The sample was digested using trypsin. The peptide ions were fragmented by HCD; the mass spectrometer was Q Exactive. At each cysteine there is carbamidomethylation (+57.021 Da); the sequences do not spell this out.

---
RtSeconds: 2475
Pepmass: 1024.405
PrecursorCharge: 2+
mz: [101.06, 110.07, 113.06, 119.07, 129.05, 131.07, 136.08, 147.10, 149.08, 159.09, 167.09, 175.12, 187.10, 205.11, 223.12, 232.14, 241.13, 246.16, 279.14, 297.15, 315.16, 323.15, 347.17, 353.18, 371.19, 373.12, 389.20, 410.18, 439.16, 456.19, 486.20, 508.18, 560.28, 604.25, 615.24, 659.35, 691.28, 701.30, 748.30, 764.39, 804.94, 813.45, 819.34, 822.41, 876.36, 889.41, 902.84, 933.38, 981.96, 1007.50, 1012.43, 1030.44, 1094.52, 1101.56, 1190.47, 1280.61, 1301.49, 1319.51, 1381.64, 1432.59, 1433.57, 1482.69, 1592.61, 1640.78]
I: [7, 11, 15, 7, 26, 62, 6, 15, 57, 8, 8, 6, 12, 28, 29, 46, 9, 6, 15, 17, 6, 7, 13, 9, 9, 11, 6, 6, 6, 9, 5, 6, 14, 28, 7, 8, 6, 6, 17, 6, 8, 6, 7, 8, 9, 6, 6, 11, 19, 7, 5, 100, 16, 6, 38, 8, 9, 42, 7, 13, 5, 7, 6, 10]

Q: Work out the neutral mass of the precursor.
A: First m/z − 1.00728, then × 2: 2046.795 Da.

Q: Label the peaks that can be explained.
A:
| m/z | ion |
|---|---|
| 175.12 | y1 |
| 232.14 | y2 |
| 347.17 | y3 |
| 604.25 | y5 |
| 691.28 | y6 |
| 748.30 | y7 |
| 819.34 | y8 |
| 876.36 | y9 |
| 933.38 | y10 |
| 1030.44 | y11 |
| 1190.47 | y12 |
| 1319.51 | y13 |
| 1432.59 | y14 |
| 1592.61 | y15 |
| 456.19 | b4 |
| 1012.43 | y11-18 |
| 1301.49 | y13-18 |
| 323.15 | b3-18 |
| 373.12 | int. PDC |
| 486.20 | int. PDCI |
| 615.24 | int. PDCIE |
| 159.09 | immonium W |

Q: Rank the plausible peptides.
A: WGPDCIECPGGAGSPCN[+0.9840]GR - 0.99